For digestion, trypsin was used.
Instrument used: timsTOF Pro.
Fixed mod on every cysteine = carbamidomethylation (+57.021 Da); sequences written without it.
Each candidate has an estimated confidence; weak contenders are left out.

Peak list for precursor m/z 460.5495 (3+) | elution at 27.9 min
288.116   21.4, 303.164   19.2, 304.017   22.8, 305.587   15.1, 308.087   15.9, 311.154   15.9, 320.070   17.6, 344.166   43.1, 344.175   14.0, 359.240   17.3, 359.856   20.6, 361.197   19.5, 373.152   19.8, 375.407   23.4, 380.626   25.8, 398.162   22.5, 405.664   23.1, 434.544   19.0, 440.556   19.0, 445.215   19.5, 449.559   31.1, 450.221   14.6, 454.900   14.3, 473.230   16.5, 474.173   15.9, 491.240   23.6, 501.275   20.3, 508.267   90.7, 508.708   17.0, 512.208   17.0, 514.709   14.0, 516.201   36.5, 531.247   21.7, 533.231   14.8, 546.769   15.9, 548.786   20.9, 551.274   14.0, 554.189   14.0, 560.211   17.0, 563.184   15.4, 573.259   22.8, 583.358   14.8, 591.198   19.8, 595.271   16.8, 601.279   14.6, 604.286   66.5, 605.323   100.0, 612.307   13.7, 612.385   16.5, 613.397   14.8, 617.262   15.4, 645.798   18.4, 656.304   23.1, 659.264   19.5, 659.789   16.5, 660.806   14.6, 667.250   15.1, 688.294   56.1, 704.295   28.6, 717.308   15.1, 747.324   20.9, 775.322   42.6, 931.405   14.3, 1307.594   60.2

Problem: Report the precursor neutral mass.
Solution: By the relation M = (m/z − 1.00728) × 3, M is 1378.627 Da.

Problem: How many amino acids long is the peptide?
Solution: 11 residues long.

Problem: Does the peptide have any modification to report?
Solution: The answer is no.

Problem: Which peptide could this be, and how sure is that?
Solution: {"ATERDDSPFWR": "99%"}

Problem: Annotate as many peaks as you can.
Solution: 303.164 (y4++), 344.175 (y2-NH3), 361.197 (y2), 491.240 (y3-NH3), 508.267 (y3), 531.247 (y8-NH3++), 573.259 (b5), 595.271 (y9-H2O++), 604.286 (y9++), 605.323 (y4), 645.798 (y10-H2O++), 688.294 (b6), 747.324 (a7), 775.322 (b7)

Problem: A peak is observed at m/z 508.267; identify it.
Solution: The ion observed at m/z 508.267 is y3. It represents the last 3 residues (FWR), charge 1+.

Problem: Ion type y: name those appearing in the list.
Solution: y2, y3, y4 and y9.

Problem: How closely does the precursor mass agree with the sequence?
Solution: The mass error is +0.1 ppm, as the calculated m/z is 460.5495.